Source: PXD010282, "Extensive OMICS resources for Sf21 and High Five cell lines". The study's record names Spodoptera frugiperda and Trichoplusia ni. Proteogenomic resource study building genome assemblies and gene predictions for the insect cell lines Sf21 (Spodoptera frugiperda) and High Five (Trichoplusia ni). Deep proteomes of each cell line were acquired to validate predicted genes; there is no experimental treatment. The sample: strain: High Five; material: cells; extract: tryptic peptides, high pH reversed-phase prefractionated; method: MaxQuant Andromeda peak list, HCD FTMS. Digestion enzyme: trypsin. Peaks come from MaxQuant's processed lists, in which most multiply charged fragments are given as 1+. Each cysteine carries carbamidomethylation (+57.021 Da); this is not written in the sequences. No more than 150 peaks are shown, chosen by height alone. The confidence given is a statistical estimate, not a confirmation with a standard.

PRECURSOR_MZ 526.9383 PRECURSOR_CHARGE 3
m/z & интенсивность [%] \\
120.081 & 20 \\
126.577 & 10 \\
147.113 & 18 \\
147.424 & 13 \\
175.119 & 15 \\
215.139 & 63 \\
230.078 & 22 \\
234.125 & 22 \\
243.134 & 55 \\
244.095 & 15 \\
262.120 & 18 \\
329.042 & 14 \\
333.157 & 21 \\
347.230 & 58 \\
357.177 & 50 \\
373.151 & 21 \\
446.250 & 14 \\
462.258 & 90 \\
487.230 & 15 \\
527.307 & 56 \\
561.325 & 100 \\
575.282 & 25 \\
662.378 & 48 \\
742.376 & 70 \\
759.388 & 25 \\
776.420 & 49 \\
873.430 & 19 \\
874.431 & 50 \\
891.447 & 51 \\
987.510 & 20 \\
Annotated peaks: 120.081 Imm-F; 147.113 y1+; 215.139 a2+; 230.078 int DN; 234.125 int NF-CO; 243.134 b2+; 244.095 int EN; 262.120 int NF; 333.157 int NFA; 347.230 y3+; 357.177 b3+; 462.258 y4+; 487.230 b4-NH3+; 561.325 y5+; 575.282 b5+; 662.378 y6+; 759.388 y7-NH3+; 776.420 y7+; 873.430 y8-H2O+; 874.431 y8-NH3+; 891.447 y8+; 987.510 y9-NH3+
Likeliest peptide: IENFALDNTVDSLK - 99%
Mods: none
Monoisotopic mass: 1577.7937 Da
Precursor mass error: -0.4 ppm
Matched intensity: 80%
Bonds covered: 10 of 13
Species: Trichoplusia ni
Precursor neutral mass: 1577.793 Da
Stretches of unproven order: I1-E2, F4-A5, S12-L13